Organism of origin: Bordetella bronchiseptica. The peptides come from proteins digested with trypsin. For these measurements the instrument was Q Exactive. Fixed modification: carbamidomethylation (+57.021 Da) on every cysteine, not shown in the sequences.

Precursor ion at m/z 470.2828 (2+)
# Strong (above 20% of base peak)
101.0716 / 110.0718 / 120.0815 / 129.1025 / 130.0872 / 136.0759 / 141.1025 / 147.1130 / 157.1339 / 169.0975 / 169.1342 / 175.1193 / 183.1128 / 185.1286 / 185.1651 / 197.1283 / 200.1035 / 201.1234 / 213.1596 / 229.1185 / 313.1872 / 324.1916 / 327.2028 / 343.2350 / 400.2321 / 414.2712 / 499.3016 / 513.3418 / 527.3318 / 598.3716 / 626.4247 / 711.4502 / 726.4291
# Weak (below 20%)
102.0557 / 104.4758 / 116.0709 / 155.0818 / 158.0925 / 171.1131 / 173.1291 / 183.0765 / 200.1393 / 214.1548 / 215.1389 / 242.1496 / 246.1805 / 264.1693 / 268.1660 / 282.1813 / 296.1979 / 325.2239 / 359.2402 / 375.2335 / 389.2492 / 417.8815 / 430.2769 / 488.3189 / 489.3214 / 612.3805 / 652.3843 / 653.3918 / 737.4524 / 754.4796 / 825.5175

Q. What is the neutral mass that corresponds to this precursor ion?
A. From (m/z − 1.00728) × 2 we get 938.551 Da.

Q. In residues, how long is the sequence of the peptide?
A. Its length is 9 residues.

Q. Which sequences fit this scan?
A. EVIAPALAR, 99%

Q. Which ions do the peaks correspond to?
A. y5 527.3318; a2 201.1234; y1 175.1193; y7 711.4502; y6 598.3716; b2 229.1185; b3-H2O 324.1916; a1 102.0557; y5++ 264.1693; y1-NH3 158.0925; y3 359.2402; y4 430.2769; internal IAP 282.1813
Probable co-eluting peptide: IAQLVAPVK, charge 2, m/z 469.81; its peaks: y1 147.1130; b2 185.1286; y2 246.1805; b3 313.1872; y3 343.2350; y4 414.2712; y5 513.3418; y6 626.4247; y7 754.4796; y8 825.5175